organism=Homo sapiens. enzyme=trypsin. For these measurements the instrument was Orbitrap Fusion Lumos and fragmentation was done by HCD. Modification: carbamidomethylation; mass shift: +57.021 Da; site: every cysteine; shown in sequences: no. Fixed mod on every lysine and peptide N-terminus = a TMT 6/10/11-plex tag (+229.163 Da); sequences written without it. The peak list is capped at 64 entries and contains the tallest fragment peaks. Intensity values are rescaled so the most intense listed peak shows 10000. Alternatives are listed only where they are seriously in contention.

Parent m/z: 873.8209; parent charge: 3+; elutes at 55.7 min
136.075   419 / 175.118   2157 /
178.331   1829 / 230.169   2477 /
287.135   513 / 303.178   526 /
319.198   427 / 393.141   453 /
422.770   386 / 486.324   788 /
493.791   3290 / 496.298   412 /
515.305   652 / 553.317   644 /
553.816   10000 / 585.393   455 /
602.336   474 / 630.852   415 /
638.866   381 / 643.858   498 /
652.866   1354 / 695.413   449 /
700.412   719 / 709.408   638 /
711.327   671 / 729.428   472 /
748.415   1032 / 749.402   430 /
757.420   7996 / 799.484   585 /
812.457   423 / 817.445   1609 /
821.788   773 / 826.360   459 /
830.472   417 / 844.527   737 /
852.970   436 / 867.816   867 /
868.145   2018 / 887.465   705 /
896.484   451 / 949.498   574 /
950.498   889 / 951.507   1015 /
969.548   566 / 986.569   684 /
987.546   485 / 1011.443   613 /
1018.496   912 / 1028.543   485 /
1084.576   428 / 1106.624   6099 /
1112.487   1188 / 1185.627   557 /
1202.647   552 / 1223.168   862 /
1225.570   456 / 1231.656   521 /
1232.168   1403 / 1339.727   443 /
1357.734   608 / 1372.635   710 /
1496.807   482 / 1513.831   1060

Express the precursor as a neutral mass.
Taking the proton mass 1.00728 off the m/z and then multiplying by 3 gives 2618.441 Da.

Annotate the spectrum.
{"175.118": "y1 +R", "515.305": "y4 +PSR", "986.569": "y9", "493.791": "y9++", "1202.647": "y11 +TD", "1513.831": "y14 +PTI", "757.420": "y14++", "844.527": "b3 +QKE", "422.770": "b3++", "496.298": "b4++ +F", "1106.624": "b5 +D", "553.816": "b5++", "602.336": "b6++ +P", "652.866": "b7++ +T", "709.408": "b8++ +I", "817.445": "b10++ +TD", "852.970": "b11++ +A", "896.484": "b12++ +S", "1223.168": "b18++", "969.548": "y9-NH3", "1084.576": "y10-NH3", "1185.627": "y11-NH3", "1496.807": "y14-NH3", "748.415": "y14-H2O++", "643.858": "b7-H2O++", "887.465": "b12-H2O++", "867.816": "prec-H2O+++", "868.145": "prec-NH3+++", "749.402": "int. KEFD", "230.169": "intact tag"}

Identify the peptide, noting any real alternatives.
QKEFDPTITDASLSLPSRR [99%]